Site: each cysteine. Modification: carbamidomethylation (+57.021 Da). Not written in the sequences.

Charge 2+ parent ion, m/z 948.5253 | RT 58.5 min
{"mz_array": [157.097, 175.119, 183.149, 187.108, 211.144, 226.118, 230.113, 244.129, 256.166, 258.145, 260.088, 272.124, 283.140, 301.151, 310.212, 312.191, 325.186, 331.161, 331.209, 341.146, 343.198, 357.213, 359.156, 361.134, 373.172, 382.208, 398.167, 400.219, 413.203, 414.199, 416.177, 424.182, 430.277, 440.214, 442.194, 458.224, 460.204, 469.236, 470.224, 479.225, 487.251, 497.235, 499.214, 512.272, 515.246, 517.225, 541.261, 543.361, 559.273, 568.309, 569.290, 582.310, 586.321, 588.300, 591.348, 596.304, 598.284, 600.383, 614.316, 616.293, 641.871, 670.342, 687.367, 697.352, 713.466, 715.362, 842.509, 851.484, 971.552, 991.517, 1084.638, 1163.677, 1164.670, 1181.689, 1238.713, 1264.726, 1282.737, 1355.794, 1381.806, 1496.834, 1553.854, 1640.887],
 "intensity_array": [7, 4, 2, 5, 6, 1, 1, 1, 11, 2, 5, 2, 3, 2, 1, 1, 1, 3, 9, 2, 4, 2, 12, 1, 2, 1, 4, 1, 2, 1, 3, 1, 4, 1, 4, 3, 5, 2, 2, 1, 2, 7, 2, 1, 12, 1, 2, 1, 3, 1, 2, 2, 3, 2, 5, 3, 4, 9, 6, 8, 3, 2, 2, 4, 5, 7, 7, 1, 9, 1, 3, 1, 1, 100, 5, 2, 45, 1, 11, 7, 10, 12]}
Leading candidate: GVVSGDVTPIEEIGLVGVR [0.99]
Molecular formula: C83H142N22O28
Mass error: -0.2 ppm
Matched intensity: 82%
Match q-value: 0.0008
Precursor neutral mass: 1895.036 Da
Stretches of unproven order: G1-V2, G17-V18
Interpreted peaks: 1181.689 y(11); 1282.737 y(12); 1640.887 y(16); 515.246 b(6); 359.156 VSGD internal; 1381.806 y(13); 256.166 b(3); 1553.854 y(15); 971.552 y(9); 600.383 y(6); 331.209 y(3); 157.097 b(2); 1496.834 y(14); 842.509 y(8); 497.235 b(6)-18; 715.362 b(8); 211.144 PI internal; 614.316 b(7); 713.466 y(7); 260.088 SGD internal; 591.348 y(11)(2+); 187.108 VS internal; 430.277 y(4); 343.198 b(4); 175.119 y(1); 697.352 b(8)-18; 1084.638 y(10); 596.304 b(7)-18; 641.871 y(12)(2+); 586.321 a(7); 183.149 PI-28 internal; 373.172 GDVT internal; 687.367 a(8); 272.124 GDV internal; 487.251 a(6); 413.203 DVTP internal; 1264.726 y(12)-18; 582.310 PIEEI internal; 1164.670 y(11)-17; 325.186 b(4)-18; 543.361 y(5); 244.129 VSG internal; 1163.677 y(11)-18; 400.219 b(5); 312.191 TPI internal; 382.208 b(5)-18; 226.118 VSG-18 internal

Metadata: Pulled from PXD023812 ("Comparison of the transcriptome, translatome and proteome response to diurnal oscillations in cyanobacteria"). This sample is of Synechocystis sp. PCC 6803 substr. GT-I origin. Sample details: strain: PCC 6803 substrain GT-I; material: cells; medium: BG-11; setting: turbidostat photobioreactor, artificial day-night light regime, 7% CO2. Proteolysis was carried out with trypsin. Instrument: Q Exactive HF, HCD.